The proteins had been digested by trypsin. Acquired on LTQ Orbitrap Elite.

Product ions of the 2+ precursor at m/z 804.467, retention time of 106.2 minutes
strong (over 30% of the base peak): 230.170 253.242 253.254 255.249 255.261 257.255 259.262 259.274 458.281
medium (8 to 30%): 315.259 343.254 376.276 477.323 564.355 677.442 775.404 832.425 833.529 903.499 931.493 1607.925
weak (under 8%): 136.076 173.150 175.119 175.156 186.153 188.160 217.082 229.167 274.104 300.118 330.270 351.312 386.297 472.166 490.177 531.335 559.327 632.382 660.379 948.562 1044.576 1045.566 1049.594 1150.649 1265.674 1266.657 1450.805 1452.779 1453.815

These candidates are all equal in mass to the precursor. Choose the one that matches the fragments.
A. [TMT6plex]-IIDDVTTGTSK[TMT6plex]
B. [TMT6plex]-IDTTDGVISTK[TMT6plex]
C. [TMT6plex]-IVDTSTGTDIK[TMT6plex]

The answer is B.

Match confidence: firm, 99%
Marked peaks: 230.170 cleaved tag, 274.104 int(TDG), 315.259 a1, 343.254 b1, 376.276 y1, 458.281 b2, 477.323 y2, 531.335 a3, 559.327 b3, 564.355 y3, 632.382 a4, 660.379 b4, 677.442 y4, 775.404 b5, 832.425 b6, 833.529 y6, 903.499 a7, 931.493 b7, 948.562 y7, 1044.576 b8, 1049.594 y8, 1150.649 y9, 1265.674 y10, 1607.925 precursor